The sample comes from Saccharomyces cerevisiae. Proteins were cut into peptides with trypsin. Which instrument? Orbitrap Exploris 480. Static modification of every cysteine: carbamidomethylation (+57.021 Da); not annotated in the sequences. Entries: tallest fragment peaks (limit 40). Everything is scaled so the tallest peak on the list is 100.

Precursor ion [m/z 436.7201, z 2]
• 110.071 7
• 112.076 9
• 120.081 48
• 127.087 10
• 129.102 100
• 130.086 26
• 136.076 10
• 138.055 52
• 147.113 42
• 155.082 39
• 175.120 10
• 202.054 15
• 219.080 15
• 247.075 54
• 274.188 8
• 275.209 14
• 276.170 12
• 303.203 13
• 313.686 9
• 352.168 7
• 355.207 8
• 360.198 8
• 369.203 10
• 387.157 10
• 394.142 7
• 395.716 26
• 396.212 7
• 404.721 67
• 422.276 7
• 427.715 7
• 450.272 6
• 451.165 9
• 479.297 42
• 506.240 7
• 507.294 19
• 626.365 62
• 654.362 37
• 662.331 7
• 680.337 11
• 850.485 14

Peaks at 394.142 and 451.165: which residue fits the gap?
A residue mass of 57.021, that of glycine (G), matches the observed gap of 57.023.

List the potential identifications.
{"(fo)-AM(ox)FGFKK": "fairly high"}

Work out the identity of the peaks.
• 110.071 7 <n/a>
• 112.076 9 <n/a>
• 120.081 48 <imm. F>
• 127.087 10 <n/a>
• 129.102 100 <y1-H2O>
• 130.086 26 <y1-NH3>
• 136.076 10 <n/a>
• 138.055 52 <n/a>
• 147.113 42 <y1>
• 155.082 39 <n/a>
• 175.120 10 <n/a>
• 202.054 15 <n/a>
• 219.080 15 <a2>
• 247.075 54 <b2>
• 274.188 8 <n/a>
• 275.209 14 <y2>
• 276.170 12 <n/a>
• 303.203 13 <n/a>
• 313.686 9 <y5++>
• 352.168 7 <int. FGF>
• 355.207 8 <n/a>
• 360.198 8 <n/a>
• 369.203 10 <n/a>
• 387.157 10 <n/a>
• 394.142 7 <b3>
• 395.716 26 <n/a>
• 396.212 7 <n/a>
• 404.721 67 <parent-CH4SO++>
• 422.276 7 <y3>
• 427.715 7 <parent-H2O++>
• 450.272 6 <n/a>
• 451.165 9 <b4>
• 479.297 42 <y4>
• 506.240 7 <n/a>
• 507.294 19 <n/a>
• 626.365 62 <y5>
• 654.362 37 <n/a>
• 662.331 7 <b6-CH4SO>
• 680.337 11 <n/a>
• 850.485 14 <n/a>

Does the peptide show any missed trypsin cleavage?
Cleavage did not occur after K6; the total is 1.

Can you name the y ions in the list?
y1, y2, y3, y4 and y5.

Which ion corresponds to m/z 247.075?
The peak at m/z 247.075 is the ion b2, which here means the first 2 residues (AM), charge 1+.